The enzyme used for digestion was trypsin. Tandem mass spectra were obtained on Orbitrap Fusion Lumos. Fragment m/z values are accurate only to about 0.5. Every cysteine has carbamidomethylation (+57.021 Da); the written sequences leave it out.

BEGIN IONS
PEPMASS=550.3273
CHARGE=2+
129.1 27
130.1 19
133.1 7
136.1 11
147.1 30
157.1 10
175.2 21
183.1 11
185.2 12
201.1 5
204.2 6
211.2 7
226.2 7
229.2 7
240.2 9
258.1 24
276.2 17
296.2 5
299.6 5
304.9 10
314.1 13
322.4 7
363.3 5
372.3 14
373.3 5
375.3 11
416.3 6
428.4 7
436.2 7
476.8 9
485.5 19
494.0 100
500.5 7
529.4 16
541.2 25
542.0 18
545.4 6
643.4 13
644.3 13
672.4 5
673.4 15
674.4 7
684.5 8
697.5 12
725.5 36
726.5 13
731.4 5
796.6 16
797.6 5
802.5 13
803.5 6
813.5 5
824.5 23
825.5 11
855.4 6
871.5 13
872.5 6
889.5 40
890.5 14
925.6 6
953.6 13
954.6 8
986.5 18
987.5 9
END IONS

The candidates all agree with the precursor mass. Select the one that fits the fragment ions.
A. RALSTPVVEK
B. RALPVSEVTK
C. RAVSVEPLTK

RALSTPVVEK (A). Ion types: b and y; matched: 13 for A, 4 for B and 4 for C.

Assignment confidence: secure
Assignments: 725.5: b7 | 147.1: y1 | 129.1: a1 or y1-H2O | 541.2: prec-H2O++ | 258.1: y2-H2O | 824.5: b8 | 276.2: y2 | 529.4: b5 | 796.6: a8 | 726.5: b7 isotope | 953.6: b9 | 697.5: a7 | 375.3: y3 | 825.5: b8 isotope | 954.6: b9 isotope | 428.4: b4 | 211.2: b2-NH3 | 855.4: y8-NH3 | 672.4: y6 | 363.3: b7++